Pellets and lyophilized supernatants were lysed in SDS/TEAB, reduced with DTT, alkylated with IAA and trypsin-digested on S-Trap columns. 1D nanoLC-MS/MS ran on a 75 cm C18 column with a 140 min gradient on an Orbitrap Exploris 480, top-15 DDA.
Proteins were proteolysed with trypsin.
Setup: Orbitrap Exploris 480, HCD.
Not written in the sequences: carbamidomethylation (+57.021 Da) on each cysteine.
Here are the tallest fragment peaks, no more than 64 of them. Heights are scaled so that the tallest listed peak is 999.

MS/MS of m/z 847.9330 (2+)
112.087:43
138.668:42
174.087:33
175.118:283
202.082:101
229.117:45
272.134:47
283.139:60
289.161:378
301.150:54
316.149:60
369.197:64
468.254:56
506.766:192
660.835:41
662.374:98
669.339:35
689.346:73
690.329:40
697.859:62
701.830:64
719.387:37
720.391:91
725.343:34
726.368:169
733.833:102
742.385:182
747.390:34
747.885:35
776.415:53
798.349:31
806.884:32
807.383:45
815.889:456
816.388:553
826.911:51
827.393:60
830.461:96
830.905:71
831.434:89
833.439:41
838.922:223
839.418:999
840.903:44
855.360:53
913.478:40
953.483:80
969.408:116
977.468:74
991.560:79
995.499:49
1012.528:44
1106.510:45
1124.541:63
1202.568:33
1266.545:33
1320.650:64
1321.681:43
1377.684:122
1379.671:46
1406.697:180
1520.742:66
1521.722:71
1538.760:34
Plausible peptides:
#1 NSVGPVENRPLNENR - secure
Theoretical neutral mass: 1693.8496 Da
Share of listed intensity explained: 51%
Bonds covered: 6 of 14
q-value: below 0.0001
Observed mass: 1693.851 Da
Order taken from the database: N1-S2, G4-E7, N8-R9, P10-E13
Assigned peaks:
* 175.118 = y1
* 289.161 = y2
* 742.385 = y6
* 1012.528 = y8
* 506.766 = y8^2
* 697.859 = y12^2
* 747.390 = y13^2
* 202.082 = b2
* 301.150 = b3
* 953.483 = b9
* 1406.697 = b13
* 1520.742 = b14
* 272.134 = y2-17
* 995.499 = y8-17
* 1124.541 = y9-17
* 660.835 = y11-17^2
* 1377.684 = y12-17
* 689.346 = y12-17^2
* 283.139 = b3-18
* 174.087 = a2
* 838.922 = p-18^2
* 839.418 = p-17^2
* 112.087 = Imm-R-17
* 747.885 = y13^2 M+1
Probable second peptide in the scan: VESLCEHNPM(ox)LGHR, 2+, precursor 847.89. Ions: b2 229.117, b3 316.149, y3 369.197, y6 726.368, b7 855.360, b8 969.408, y8 977.468, y9 1106.510, y10 1266.545